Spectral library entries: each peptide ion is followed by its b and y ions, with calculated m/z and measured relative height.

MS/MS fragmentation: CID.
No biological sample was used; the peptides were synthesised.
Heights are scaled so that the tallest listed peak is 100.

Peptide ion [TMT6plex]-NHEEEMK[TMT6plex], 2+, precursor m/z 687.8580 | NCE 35
344.21 56 b1
376.28 55 y1
434.70 4 b5++
481.27 44 b2
507.32 85 y2
516.26 25 y6++
610.31 100 b3
636.36 67 y3
739.36 49 b4
765.40 89 y4
868.40 75 b5
894.44 60 y5
999.44 31 b6
1031.50 71 y6

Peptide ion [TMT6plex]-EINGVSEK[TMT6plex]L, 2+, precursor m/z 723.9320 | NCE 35
359.21 77 b1
472.30 41 b2
488.29 3 y7++
489.36 67 y2
544.83 2 y8++
586.34 40 b3
618.40 18 y3
643.36 36 b4
658.38 100 b8++
705.43 83 y4
742.43 47 b5
804.50 16 y5
829.46 16 b6
861.52 49 y6
958.50 54 b7
975.57 83 y7
1088.65 59 y8

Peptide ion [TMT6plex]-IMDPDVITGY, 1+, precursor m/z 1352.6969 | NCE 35
474.29 6 b2
589.32 100 b3
764.38 3 y7
801.40 50 b5
900.47 34 b6
1010.45 2 y9
1013.55 44 b7
1114.60 13 b8
1171.62 21 b9

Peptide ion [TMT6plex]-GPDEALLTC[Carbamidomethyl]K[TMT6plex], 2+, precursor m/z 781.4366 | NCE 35
287.19 7 b1
376.28 13 y1
384.24 1 b2
499.27 100 b3
536.31 18 y2
628.31 23 b4
637.35 33 y3
638.34 6 y9++
699.35 15 b5
750.44 29 y4
812.44 24 b6
863.52 16 y5
925.52 24 b7
934.56 28 y6
1026.57 9 b8
1063.60 92 y7
1178.63 2 y8
1186.60 5 b9
1275.68 12 y9

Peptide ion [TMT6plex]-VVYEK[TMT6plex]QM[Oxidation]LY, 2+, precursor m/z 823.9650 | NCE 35
329.24 38 b1
428.31 38 b2
539.34 23 b5++
591.37 23 b3
603.37 85 b6++
676.89 100 b7++
720.41 54 b4
733.43 100 b8++
927.52 23 y5
1056.56 15 y6
1077.67 15 b5
1205.73 8 b6
1219.62 38 y7
1318.69 38 y8

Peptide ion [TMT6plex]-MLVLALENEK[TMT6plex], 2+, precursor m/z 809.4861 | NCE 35
361.21 43 b1
376.28 33 y1
474.29 73 b2
505.32 13 y2
523.31 7 y7++
572.84 6 y8++
573.36 100 b3
619.36 51 y3
686.45 79 b4
748.40 57 y4
757.48 79 b5
861.49 64 y5
870.57 39 b6
932.53 85 y6
999.61 35 b7
1045.61 94 y7
1113.65 9 b8
1144.68 46 y8
1242.70 20 b9
1257.76 34 y9

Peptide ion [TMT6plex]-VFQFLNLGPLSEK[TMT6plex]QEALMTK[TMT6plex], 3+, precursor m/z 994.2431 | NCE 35
329.24 11 b1
376.28 39 y1
476.31 11 b2
477.32 11 y2
604.37 22 b3
608.36 17 y3
703.93 28 y8++
721.45 17 y4
751.43 28 b4
768.45 17 y9++
792.49 28 y5
811.96 28 y10++
864.52 28 b5
868.51 11 y11++
917.03 44 y12++
921.53 28 y6
945.54 100 y13++
966.57 44 b13++
978.56 33 b6
1002.08 11 y14++
1030.60 17 b14++
1049.59 11 y7
1059.11 33 y15++
1091.65 44 b7
1095.12 39 b15++
1115.65 33 y16++
1130.64 28 b16++
1148.67 22 b8
1187.18 11 b17++
1189.18 22 y17++
1253.21 22 y18++
1303.23 11 b19++
1326.75 50 y19++
1358.80 11 b10
1406.84 6 y8
1833.06 11 y12

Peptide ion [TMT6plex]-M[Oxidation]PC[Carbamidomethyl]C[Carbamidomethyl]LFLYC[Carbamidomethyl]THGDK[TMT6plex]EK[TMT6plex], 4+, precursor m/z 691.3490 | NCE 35
376.28 24 y1
377.21 12 b1
391.23 9 y6+++
424.92 3 y7+++
431.79 27 y3++
478.26 6 y8+++
489.31 9 y4++
505.32 6 y2
517.82 36 y5++
532.61 18 y9+++
570.31 15 y10+++
586.35 36 y6++
619.33 12 y11+++
634.29 12 b3
636.87 27 y7++
657.03 6 y12+++
716.88 61 y8++
753.36 3 b14+++
763.71 3 y14+++
794.32 12 b4
798.42 100 y9++
854.96 52 y10++
862.58 9 y3
864.88 6 b11++
893.39 6 b12++
907.40 24 b5
928.49 36 y11++
950.91 12 b13++
985.03 6 y12++
1054.47 15 b6
1167.56 6 b7

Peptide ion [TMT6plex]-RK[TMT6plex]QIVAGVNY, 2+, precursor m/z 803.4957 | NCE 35
296.12 1 y2
386.27 1 b1
523.25 1 y5
542.37 9 b5++
577.89 9 b6++
606.40 23 b7++
622.32 3 y6
655.94 28 b8++
712.96 100 b9++
743.53 2 b2
871.59 2 b3
984.67 2 b4
1083.74 4 b5
1154.78 3 b6
1211.80 1 b7
1220.72 2 y9
1310.87 3 b8

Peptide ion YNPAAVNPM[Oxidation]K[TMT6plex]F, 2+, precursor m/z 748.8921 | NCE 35
278.11 2 b2
441.24 1 y5++
446.20 3 b4
517.24 8 b5
523.34 3 y2
610.34 100 y9++
616.31 25 b6
666.35 25 b10++
667.36 7 y10++
670.38 2 y3
730.35 15 b7
767.43 43 y4
881.48 47 y5
974.44 1 b9
980.54 15 y6
1051.58 8 y7
1122.62 1 y8
1219.67 2 y9

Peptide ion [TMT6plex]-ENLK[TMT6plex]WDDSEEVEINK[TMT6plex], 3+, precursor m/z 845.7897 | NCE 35
359.21 4 b1
376.28 12 y1
472.30 4 b4++
473.26 8 b2
490.32 14 y2
586.34 5 b3
588.82 2 y8++
603.40 16 y3
622.86 78 b6++
680.37 100 b7++
703.85 2 y10++
723.89 10 b8++
732.45 22 y4
788.41 8 b9++
796.89 9 y11++
831.51 20 y5
852.93 11 b10++
902.46 21 b11++
943.60 2 b4
960.56 5 y6
966.98 26 b12++
975.51 3 y12++
1023.53 12 b13++
1080.55 10 b14++
1089.08 2 y14++
1089.60 13 y7
1176.63 20 y8
1244.70 1 b6
1291.66 6 y9
1406.68 1 y10
1592.76 2 y11

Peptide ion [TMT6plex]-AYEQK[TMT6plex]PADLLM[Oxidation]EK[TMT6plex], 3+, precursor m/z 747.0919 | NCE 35
539.82 31 b5++
588.34 8 b6++
593.31 8 b3
623.86 8 b7++
681.38 100 b8++
794.46 15 b10++
823.98 8 y10++
878.52 31 y5
932.50 8 b12++

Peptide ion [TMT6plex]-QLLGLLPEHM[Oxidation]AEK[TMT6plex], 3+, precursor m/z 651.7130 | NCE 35
376.28 21 y1
471.31 4 b2
505.32 21 y2
576.36 54 y3
584.40 8 b3
600.32 8 y8++
641.42 12 b4
685.37 4 y10++
689.39 25 b10++
723.39 29 y4
724.91 17 b11++
754.50 42 b5
789.43 8 b12++
798.46 4 y12++
860.45 4 y5
867.59 100 b6
1086.55 8 y7
1093.68 21 b8

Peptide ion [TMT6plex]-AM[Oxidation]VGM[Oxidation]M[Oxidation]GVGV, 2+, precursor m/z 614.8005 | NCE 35
331.20 4 y4
448.24 8 b2
478.23 100 y5
547.31 15 b3
682.29 8 y7
751.37 15 b5
781.36 4 y8
898.40 12 b6
955.42 19 b7
1054.49 8 b8